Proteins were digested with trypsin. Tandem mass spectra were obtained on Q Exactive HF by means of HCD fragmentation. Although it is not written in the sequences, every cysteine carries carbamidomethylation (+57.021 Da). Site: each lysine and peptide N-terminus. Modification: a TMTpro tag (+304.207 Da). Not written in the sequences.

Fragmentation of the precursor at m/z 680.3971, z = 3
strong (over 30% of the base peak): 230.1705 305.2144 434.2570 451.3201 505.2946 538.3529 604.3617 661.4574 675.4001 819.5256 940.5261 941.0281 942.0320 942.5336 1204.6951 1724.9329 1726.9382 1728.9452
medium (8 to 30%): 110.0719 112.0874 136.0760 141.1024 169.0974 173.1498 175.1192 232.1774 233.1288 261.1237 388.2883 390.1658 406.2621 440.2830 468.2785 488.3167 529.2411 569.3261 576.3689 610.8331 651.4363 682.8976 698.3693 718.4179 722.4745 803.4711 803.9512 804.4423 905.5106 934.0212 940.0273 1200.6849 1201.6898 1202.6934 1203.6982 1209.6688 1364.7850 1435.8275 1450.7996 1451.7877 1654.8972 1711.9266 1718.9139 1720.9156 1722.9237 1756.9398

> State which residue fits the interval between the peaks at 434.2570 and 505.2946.
Difference 71.0376, in line with alanine (A) (residue mass 71.0371).

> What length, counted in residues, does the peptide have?
13 amino acid residues.

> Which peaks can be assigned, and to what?
451.3201 -> y1 | 538.3529 -> y2 | 651.4363 -> y3 | 722.4745 -> y4 | 819.5256 -> y5 | 488.3167 -> y6++ | 1364.7850 -> y9 | 682.8976 -> y9++ | 1435.8275 -> y10 | 718.4179 -> y10++ | 803.4711 -> y12++ | 434.2570 -> b1 | 505.2946 -> b2 | 604.3617 -> b3 | 675.4001 -> b4 | 610.8331 -> b8++ | 406.2621 -> a1 | 576.3689 -> a3 | 390.1658 -> internal-PYE | 112.0874 -> R-NH3 immonium | 136.0760 -> Y immonium | 305.2144 -> tag ion

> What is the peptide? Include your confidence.
EAVAPYERPALSK 0.99

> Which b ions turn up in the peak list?
b1, b2, b3, b4 and b8.